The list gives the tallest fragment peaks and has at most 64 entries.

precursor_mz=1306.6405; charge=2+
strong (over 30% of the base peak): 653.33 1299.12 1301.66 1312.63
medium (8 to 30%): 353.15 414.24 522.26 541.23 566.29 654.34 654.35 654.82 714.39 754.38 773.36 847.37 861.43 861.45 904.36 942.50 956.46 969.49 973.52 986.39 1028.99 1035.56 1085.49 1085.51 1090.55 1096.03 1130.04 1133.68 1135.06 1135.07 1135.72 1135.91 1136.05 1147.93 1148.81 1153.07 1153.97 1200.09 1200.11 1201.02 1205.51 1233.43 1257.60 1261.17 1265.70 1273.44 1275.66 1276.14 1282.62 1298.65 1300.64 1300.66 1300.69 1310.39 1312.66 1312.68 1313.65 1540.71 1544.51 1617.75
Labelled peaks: b5-H2O 522.26, b6 653.33, b6 isotope 654.34, b7 754.38, b9 956.46, y9 973.52, b10 1085.49, y21 2+ 1135.07, y12-H2O 1282.62, y12 1300.64, b12 1312.63, b12 isotope 1313.65
Candidate sequences:
- DVEPVITSDENIPDDLM(+15.99)ALDIGPK (very likely, 90%)
Modified residues: oxidation on M17
Monoisotopic mass: 2611.2575 Da
Intensity explained: 27%
Cleavages seen: 7 of 23
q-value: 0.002
Protein match: Phosphoglycerate kinase (PGKS, Q66PT2)
Residues: 293-316
Precursor neutral mass: 2611.266 Da

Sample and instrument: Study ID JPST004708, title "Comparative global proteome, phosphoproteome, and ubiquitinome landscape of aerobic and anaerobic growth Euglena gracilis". Sample source (organism): Euglena gracilis. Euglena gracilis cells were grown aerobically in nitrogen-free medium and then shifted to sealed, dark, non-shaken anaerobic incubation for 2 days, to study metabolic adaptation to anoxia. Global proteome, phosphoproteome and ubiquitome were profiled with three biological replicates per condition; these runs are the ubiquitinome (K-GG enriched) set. Sample conditions: strain: NIES-48; material: cells; treatment: aerobic; medium: nitrogen-free modified Cramer-Myers medium pH 3.5; extract: K-epsilon-GG ubiquitin remnant peptide enrichment; method: timsTOF HT, 60 min gradient, DDA. Digestion of the proteins employed trypsin.